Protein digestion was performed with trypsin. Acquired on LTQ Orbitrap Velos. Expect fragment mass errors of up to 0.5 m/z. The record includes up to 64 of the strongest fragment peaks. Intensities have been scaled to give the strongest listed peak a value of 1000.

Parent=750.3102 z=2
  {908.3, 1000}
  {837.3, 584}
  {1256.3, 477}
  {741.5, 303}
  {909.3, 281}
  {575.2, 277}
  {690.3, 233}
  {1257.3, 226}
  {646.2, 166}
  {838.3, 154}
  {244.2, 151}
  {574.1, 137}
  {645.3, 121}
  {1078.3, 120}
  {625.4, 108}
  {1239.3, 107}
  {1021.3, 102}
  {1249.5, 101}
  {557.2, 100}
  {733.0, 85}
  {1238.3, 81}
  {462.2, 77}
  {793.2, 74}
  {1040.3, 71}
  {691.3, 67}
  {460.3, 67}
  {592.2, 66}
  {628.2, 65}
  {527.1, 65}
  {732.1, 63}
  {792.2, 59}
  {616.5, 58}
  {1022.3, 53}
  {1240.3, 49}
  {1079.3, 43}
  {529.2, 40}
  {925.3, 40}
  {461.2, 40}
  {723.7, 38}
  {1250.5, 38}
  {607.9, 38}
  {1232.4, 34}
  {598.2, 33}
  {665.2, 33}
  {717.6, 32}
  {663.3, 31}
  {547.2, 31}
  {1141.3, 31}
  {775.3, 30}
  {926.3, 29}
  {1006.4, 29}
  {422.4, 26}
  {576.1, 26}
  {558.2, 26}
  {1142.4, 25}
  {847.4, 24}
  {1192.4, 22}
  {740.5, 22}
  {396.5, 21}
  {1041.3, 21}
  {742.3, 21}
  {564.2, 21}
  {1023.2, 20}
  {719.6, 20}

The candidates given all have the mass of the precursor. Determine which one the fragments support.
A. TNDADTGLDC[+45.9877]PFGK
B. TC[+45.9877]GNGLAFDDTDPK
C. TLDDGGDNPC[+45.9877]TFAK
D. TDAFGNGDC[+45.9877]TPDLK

B: TC[+45.9877]GNGLAFDDTDPK.

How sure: 0.99
Interpreted peaks: 244.2: y2, 460.3: y4, 690.3: y6, 837.3: y7, 908.3: y8, 1021.3: y9, 1078.3: y10, 1192.4: y11, 1249.5: y12, 625.4: y12²⁺, 592.2: b6, 663.3: b7, 925.3: b9, 1040.3: b10, 1141.3: b11, 1256.3: b12, 557.2: y5-H2O, 1232.4: y12-NH3, 574.1: b6-H2O, 645.3: b7-H2O, 646.2: b7-NH3, 792.2: b8-H2O, 793.2: b8-NH3, 1238.3: b12-H2O, 1239.3: b12-NH3, 564.2: a6, 575.2: y5 or b6-NH3, 741.5: prec-H2O²⁺, 691.3: y6+i, 838.3: y7+i, 909.3: y8+i, 926.3: b9+i, 1041.3: b10+i, 1079.3: y10+i, 1142.4: b11+i, 1240.3: b12-NH3+i, 1250.5: y12+i, 1257.3: b12+i